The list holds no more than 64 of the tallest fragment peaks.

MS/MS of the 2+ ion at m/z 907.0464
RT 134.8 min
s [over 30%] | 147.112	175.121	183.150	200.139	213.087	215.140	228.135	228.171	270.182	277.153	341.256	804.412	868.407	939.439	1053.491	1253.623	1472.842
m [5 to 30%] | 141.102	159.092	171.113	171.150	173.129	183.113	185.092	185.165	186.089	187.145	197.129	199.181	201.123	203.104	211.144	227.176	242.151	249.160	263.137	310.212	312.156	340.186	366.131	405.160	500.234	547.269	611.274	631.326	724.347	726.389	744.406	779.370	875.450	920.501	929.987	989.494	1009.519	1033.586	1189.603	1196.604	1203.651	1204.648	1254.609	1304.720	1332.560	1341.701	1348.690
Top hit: VKIPAGTILTLDMLTVK [90%]
Modified residues: none
Elemental formula: C83H149N19O23S
Calculated mass: 1812.0794 Da
Precursor mass error: -0.7 ppm
Explained intensity: 18%
Bonds covered: 5 of 16
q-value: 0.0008
Precursor neutral mass: 1812.078 Da
Labelled peaks: y1 147.11 | b2-NH3 211.14 | b2 228.17 | b3 341.26 | y8 920.50 | y9 1033.59 | y14 1472.84

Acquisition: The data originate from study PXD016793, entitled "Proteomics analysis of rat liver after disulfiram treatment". Sample source (organism): Rattus norvegicus. Experimental condition: strain: Sprague-Dawley; material: liver; treatment: disulfiram; dose: 100 mg/kg body weight; medium: standard diet; time: 12 weeks. Proteins were digested with trypsin. The peptide ions were fragmented by HCD; the mass spectrometer was Q Exactive.